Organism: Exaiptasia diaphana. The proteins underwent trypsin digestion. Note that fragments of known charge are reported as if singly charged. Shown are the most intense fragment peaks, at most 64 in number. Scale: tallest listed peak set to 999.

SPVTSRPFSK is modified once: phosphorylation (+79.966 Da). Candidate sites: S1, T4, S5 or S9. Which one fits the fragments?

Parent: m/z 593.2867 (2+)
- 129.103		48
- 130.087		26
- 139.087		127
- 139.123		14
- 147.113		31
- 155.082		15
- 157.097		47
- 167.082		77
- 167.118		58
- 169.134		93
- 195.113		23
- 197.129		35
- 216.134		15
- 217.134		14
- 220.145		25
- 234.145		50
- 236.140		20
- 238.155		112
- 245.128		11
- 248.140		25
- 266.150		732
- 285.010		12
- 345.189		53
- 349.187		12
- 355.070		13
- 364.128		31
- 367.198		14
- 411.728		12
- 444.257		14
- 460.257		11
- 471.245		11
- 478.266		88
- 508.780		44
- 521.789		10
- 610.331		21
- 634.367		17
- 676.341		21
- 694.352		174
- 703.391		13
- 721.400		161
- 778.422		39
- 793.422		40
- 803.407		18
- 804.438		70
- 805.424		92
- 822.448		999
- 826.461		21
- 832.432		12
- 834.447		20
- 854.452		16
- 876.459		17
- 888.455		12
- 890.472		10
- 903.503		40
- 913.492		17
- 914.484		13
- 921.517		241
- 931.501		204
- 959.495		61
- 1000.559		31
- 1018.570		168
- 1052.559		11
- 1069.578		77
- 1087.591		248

So it is S1: S(+79.97)PVTSRPFSK. Agreement with y7 at 822.448, y8 at 921.517 and y9 at 1018.570 is found for S1 but not for T4. The modification must be on S1, not on S5, to fit y7 at 822.448, y8 at 921.517 and y9 at 1018.570. With the modification on S1 there is a fit to y7 at 822.448, y8 at 921.517 and y9 at 1018.570; with it on S9 there is not.

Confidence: 0.99
Explained peaks: 129.103 is y1-H2O; 130.087 is y1-NH3; 147.113 is y1; 167.082 is b2-H3PO4; 169.134 is int(PV-CO); 197.129 is int(PV); 216.134 is y2-H2O; 217.134 is int(PF-CO); 234.145 is y2; 245.128 is int(PF); 266.150 is b3-H3PO4; 345.189 is int(TSR); 364.128 is b3; 367.198 is b4-H3PO4; 411.728 is y7²⁺; 444.257 is int(VTSR); 460.257 is y4-H2O; 471.245 is b9-H3PO4²⁺; 478.266 is y4; 610.331 is b6-H3PO4; 634.367 is y5; 703.391 is y6-H2O; 721.400 is y6; 804.438 is y7-H2O; 805.424 is y7-NH3; 822.448 is y7; 854.452 is b8-H3PO4; 903.503 is y8-H2O; 921.517 is y8; 1000.559 is y9-H2O; 1018.570 is y9